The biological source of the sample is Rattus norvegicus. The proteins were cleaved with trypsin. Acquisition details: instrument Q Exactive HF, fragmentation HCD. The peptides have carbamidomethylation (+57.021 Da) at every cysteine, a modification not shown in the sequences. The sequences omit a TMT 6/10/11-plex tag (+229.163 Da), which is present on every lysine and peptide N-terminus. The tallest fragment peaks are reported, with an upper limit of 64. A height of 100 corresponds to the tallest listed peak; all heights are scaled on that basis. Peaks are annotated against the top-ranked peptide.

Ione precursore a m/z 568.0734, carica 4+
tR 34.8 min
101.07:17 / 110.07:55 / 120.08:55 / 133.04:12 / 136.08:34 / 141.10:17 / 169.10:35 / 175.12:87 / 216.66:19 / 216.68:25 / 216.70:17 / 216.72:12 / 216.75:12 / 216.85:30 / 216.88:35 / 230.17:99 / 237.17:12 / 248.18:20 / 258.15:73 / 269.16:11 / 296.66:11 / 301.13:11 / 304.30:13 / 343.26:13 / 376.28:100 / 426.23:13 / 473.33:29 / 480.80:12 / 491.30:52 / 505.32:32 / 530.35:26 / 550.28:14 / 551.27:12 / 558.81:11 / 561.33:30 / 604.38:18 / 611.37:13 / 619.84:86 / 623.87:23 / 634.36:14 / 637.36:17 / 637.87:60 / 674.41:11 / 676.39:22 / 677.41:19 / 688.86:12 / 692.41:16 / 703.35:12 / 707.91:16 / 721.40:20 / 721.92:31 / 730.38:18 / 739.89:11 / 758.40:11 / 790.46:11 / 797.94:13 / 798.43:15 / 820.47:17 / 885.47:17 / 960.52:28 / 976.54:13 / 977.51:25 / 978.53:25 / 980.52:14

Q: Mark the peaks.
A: y1 = 376.28, y2 = 491.30, y3 = 604.38, b5^2 = 480.80, b7^2 = 619.84, b8^2 = 676.39, imm(Q) = 101.07, imm(Y) = 136.08, cleaved tag = 230.17

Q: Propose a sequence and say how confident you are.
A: KTGSQYDIQDAIDK
Reliability: very high

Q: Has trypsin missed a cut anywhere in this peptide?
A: 1 left uncut: after K1.

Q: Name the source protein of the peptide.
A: Desmoplakin (Dsp, F1LMV6), residues 2530 to 2543.

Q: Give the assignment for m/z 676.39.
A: That's b8^2 at m/z 676.39, in other words the first 8 residues (KTGSQYDI), charge 2+.